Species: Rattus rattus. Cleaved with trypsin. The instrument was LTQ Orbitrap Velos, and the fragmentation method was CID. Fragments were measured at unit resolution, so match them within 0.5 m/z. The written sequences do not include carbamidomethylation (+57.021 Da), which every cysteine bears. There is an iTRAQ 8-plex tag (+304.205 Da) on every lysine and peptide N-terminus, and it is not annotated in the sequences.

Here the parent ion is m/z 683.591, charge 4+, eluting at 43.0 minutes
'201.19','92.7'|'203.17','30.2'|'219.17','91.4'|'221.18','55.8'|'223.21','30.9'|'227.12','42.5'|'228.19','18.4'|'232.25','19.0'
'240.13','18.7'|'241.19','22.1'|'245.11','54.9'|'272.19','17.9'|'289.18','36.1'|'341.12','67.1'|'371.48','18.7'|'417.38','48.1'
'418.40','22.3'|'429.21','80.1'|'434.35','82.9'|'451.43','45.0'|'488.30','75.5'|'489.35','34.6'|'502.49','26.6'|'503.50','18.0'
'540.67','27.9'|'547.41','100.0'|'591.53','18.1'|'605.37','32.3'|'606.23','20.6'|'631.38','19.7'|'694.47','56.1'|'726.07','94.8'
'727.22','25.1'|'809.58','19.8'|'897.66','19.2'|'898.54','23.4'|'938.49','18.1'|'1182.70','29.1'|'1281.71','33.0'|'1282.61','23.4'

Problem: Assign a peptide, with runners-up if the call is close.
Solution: ELM(+15.99)DEEDVLQECKAQNR (0.99)

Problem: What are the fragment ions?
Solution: {"289.18": "y2", "417.38": "y3", "488.30": "y4", "605.37": "y7++", "726.07": "y9++", "434.35": "b1", "547.41": "b2", "694.47": "b3", "809.58": "b4", "938.49": "b5", "1182.70": "b7", "1281.71": "b8", "272.19": "y2-NH3", "897.66": "y12++ or b12-H2O++", "1282.61": "b8 13C"}

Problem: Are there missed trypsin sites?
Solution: Yes: after K13 (1 in all).

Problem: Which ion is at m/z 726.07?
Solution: m/z 726.07 corresponds to y9++, i.e. the last 9 residues (LQECKAQNR), charge 2+.

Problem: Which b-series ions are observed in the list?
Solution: b1, b2, b3, b4, b5, b7 and b8.